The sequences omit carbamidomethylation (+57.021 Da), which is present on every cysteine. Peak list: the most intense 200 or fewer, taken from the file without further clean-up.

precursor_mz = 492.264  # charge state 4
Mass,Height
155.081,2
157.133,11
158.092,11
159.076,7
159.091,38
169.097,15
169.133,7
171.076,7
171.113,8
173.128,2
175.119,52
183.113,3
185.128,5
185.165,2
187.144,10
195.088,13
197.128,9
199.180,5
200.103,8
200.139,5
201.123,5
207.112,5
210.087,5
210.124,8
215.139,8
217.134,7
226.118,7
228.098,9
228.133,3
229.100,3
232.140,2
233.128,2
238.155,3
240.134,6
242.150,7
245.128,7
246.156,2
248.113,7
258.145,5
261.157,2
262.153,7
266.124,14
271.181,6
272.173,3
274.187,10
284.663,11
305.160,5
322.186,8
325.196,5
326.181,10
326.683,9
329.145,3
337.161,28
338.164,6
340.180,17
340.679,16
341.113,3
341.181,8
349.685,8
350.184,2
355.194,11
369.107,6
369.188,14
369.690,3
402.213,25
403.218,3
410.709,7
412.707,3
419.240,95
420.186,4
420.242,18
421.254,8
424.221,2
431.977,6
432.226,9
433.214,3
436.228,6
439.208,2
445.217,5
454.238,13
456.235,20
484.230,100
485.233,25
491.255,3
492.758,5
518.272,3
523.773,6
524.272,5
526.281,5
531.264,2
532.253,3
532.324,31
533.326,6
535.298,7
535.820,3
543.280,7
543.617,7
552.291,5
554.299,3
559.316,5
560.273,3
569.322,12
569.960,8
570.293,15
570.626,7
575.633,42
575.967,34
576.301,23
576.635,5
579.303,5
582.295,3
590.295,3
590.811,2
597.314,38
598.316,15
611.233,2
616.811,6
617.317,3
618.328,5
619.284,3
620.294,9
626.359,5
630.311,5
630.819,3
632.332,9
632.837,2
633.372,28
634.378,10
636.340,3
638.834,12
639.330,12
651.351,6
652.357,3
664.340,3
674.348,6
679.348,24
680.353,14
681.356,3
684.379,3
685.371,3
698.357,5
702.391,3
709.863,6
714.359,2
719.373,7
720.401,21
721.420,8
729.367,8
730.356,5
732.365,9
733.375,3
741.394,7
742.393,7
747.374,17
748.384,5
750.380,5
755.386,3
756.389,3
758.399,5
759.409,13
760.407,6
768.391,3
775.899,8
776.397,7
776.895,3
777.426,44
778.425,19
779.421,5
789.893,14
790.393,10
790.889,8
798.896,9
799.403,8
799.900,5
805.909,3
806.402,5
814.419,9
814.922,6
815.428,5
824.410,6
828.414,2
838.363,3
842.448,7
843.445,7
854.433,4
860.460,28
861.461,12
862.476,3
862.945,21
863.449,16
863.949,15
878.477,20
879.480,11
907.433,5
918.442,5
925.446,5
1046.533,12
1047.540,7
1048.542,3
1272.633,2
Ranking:
* AGLPAREPQWLERWEK [90%]
Calculated mass: 1965.0221 Da
Matched intensity: 21%
Bonds covered: 7 of 15
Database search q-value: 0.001
Source protein: Isoleucine--tRNA ligase (ileS, Q5LNR7)
Location: 27-42
Organism: Ruegeria pomeroyi
Observed mass: 1965.027 Da
Residues the ladder does not order: G2-L3, A5-Q9, R13-K16
Explained peaks: imm. W at 159.091, b3+ at 242.150, y2-H2O+ at 258.145, y13++++ at 431.977, y13++++ isotope at 432.226, y7++ at 523.773, y7++ isotope at 524.272, y12+++ at 543.280, y12+++ isotope at 543.617, y13+++ at 575.633, y13+++ isotope at 575.967, y13+++ 2nd isotope at 576.301, y13+++ 3rd isotope at 576.635, y4+ at 618.328, y15+++ at 632.332, y5-H2O+ at 729.367, y5-NH3+ at 730.356, y5+ at 747.374, y5+ isotope at 748.384, y12-NH3++ at 805.909, y12++ at 814.419, y12++ isotope at 814.922, y12++ 2nd isotope at 815.428, y6-H2O+ at 842.448, y6-H2O+ isotope at 843.445, y13-NH3++ at 854.433, y6+ at 860.460, y6+ isotope at 861.461, y13++ at 862.945, y13++ isotope at 863.449, y13++ 2nd isotope at 863.949, y7+ at 1046.533, y7+ isotope at 1047.540, y7+ 2nd isotope at 1048.542
Probable co-eluting peptide: HGAAFLTGSTLPFR, 3+, precursor 492.27. Ions: y1+ at 175.119, b2+ at 195.088, b3+ at 266.124, y2+ at 322.186, b4+ at 337.161, y3+ at 419.240, b5+ at 484.230, y4+ at 532.324, b6+ at 597.314, y5+ at 633.372, b7+ at 698.357, y6+ at 720.401, b8+ at 755.386, y7+ at 777.426, y8+ at 878.477

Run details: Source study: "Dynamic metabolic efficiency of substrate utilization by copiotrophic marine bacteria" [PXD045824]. Species in the dataset: Alteromonas macleodii and Ruegeria pomeroyi DSS-3. Sample details: strain: DSS-3; material: cells; medium: glucose + acetate. Proteins were digested with trypsin. Measurements were performed with Orbitrap Fusion as the instrument.